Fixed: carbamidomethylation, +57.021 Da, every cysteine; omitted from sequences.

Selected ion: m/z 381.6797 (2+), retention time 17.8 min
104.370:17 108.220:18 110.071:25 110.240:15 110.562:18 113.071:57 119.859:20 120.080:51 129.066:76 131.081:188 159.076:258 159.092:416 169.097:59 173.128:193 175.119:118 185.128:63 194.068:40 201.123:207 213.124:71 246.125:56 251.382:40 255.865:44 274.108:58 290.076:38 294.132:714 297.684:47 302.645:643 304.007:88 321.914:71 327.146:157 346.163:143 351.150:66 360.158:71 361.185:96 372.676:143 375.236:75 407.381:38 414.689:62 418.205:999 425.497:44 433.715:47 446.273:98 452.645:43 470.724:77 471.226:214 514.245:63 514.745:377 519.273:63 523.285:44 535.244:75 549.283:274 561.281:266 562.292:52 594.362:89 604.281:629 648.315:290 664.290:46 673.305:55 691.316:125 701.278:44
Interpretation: ASWGADR
Certainty: 98%
Mods: none | Molecular formula: C32H47N11O11 | Theoretical neutral mass: 761.3457 Da | Matched intensity: 56% | Backbone bonds with an ion: 5 of 6
Ions assigned: 418.21 [y4], 294.13 [y5-NH3^2+], 302.65 [y5^2+], 604.28 [y5], 159.09 [imm W], 159.08 [b2], 131.08 [a2], 327.15 [b3-H2O], 372.68 [p-H2O^2+], 346.16 [y6^2+], 691.32 [y6], 175.12 [y1], 361.19 [y3], 129.07 [int GA], 673.31 [y6-H2O]

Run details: Experimental condition: run type: standard. Fragmented by HCD. The peptides are synthetic standards.